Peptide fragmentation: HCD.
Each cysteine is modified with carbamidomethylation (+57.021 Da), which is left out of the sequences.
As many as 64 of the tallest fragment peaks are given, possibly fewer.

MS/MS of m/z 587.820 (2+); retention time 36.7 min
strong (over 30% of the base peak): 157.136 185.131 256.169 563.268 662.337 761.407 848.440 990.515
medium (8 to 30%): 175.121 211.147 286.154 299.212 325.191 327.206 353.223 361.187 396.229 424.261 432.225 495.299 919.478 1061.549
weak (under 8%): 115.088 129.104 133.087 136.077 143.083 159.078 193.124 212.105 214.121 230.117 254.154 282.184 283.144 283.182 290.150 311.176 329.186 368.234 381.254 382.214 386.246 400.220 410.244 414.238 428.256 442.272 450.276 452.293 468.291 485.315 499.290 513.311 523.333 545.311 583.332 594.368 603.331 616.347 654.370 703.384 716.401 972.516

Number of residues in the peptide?
The peptide has 12 residues.

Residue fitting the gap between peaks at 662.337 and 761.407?
The gap is 99.070, which matches valine (V), residue mass 99.068.

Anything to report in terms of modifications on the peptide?
No modification to report.

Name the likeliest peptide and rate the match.
* LAAASVVMAADR, probability 0.99

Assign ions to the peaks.
internal AA-28 = 115.088; internal AA = 143.083; a2 = 157.136; internal AS = 159.078; y1 = 175.121; b2 = 185.131; internal AAS-18 = 212.105; internal AAA = 214.121; internal AAS = 230.117; b3 = 256.169; y2 = 290.150; a4 = 299.212; b4 = 327.206; internal AASV = 329.186; y3 = 361.187; a5 = 386.246; b5-18 = 396.229; b5 = 414.238; y4 = 432.225; a6 = 485.315; b6-18 = 495.299; b6 = 513.311; y5 = 563.268; b7-18 = 594.368; y6 = 662.337; y7 = 761.407; y8 = 848.440; y9 = 919.478; y10 = 990.515; y11 = 1061.549

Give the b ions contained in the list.
b2, b3, b4, b5 and b6.